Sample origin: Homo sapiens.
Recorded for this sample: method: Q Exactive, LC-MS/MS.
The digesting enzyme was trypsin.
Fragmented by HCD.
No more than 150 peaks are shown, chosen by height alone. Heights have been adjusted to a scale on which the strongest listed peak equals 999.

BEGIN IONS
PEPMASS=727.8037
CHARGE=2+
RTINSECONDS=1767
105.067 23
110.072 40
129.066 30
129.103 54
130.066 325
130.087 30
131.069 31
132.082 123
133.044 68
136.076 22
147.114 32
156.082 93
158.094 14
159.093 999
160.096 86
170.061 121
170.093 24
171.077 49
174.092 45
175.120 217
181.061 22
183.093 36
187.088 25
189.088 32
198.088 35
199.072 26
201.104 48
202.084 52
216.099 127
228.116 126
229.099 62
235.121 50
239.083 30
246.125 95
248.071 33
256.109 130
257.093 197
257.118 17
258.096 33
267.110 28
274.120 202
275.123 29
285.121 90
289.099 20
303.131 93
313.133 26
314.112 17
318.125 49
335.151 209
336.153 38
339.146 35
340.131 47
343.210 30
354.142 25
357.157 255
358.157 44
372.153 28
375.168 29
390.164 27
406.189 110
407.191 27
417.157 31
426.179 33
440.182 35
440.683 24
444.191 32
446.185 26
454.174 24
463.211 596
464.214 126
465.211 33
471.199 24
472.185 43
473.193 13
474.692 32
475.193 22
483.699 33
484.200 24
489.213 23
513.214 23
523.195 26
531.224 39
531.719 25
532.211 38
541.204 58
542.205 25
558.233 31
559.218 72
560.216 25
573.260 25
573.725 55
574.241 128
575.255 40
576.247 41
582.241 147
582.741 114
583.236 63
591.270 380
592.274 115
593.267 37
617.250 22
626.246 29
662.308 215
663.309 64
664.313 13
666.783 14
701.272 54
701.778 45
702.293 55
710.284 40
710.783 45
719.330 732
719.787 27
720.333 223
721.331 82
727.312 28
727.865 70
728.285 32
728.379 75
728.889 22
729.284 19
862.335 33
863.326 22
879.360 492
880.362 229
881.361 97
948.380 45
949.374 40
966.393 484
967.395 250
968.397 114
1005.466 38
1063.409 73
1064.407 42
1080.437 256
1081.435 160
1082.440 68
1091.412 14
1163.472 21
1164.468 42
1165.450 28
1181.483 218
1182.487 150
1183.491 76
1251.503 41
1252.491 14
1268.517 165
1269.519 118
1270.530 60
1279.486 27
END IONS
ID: WSTNSC[+57.0215]GAQGAC[+57.0215]R 99%
Modifications: carbamidomethylation on C6 and carbamidomethylation on C12 | Chemical formula: C56H87N21O21S2 | Mass error: +7.0 ppm | Backbone bonds with an ion: 12 of 12 | Protein: Solute carrier organic anion transporter family member 1B3 (SLCO1B3, Q9NPD5) | Species: Homo sapiens | Observed mass: 1453.593 Da | Residues the ladder does not order: none
Fragment assignments: 129.066 [internal-GA]; 133.044 [immonium C(cam)]; 158.094 [y_1-NH3]; 159.093 [immonium W]; 160.096 [immonium W 13C]; 171.077 [internal-ST-H2O]; 175.120 [y_1]; 189.088 [internal-ST]; 198.088 [internal-TN-H2O]; 202.084 [internal-NS]; 216.099 [internal-TN]; 246.125 [a_2]; 248.071 [internal-SC[+57.0215]]; 256.109 [b_2-H2O]; 274.120 [b_2]; 275.123 [b_2 13C]; 285.121 [internal-STN-H2O]; 289.099 [internal-C[+57.0215]GA]; 303.131 [internal-STN]; 318.125 [y_2-NH3]; 335.151 [y_2]; 336.153 [y_2 13C]; 357.157 [b_3-H2O]; 358.157 [b_3-H2O 13C]; 375.168 [b_3]; 390.164 [internal-STNS]; 406.189 [y_3]; 407.191 [y_3 13C]; 417.157 [internal-C[+57.0215]GAQ]; 440.182 [y_8 2+]; 440.683 [y_8 2+ 13C]; 446.185 [y_4-NH3]; 463.211 [y_4]; 464.214 [y_4 13C]; 471.199 [b_4-H2O]; 472.185 [b_4-NH3]; 474.692 [y_9-H2O 2+]; 475.193 [y_9-H2O 2+ 13C]; 483.699 [y_9 2+]; 484.200 [y_9 2+ 13C]; 489.213 [b_4]; 531.719 [y_10-H2O 2+]; 532.211 [y_10-NH3 2+]; 558.233 [b_5-H2O]; 559.218 [b_5-NH3]; 560.216 [b_5-NH3 13C]; 574.241 [y_5-NH3]; 576.247 [b_5]; 582.241 [y_11-H2O 2+]; 582.741 [y_11-H2O 2+ 13C]; 591.270 [y_5]; 592.274 [y_5 13C]; 626.246 [y_12-NH3 2+]; 662.308 [y_6]; 663.309 [y_6 13C]; 664.313 [y_6 13C2]; 719.330 [y_7]; 720.333 [y_7 13C]; 721.331 [y_7 13C2]; 862.335 [y_8-NH3]; 879.360 [y_8]; 880.362 [y_8 13C]; 881.361 [y_8 13C2]; 948.380 [y_9-H2O]; 966.393 [y_9]; 967.395 [y_9 13C]; 968.397 [y_9 13C2]; 1063.409 [y_10-NH3]; 1064.407 [y_10-NH3 13C]; 1080.437 [y_10]; 1081.435 [y_10 13C]; 1082.440 [y_10 13C2]; 1163.472 [y_11-H2O]; 1164.468 [y_11-NH3]; 1181.483 [y_11]; 1182.487 [y_11 13C]; 1183.491 [y_11 13C2]; 1268.517 [y_12]; 1269.519 [y_12 13C]; 1270.530 [y_12 13C2]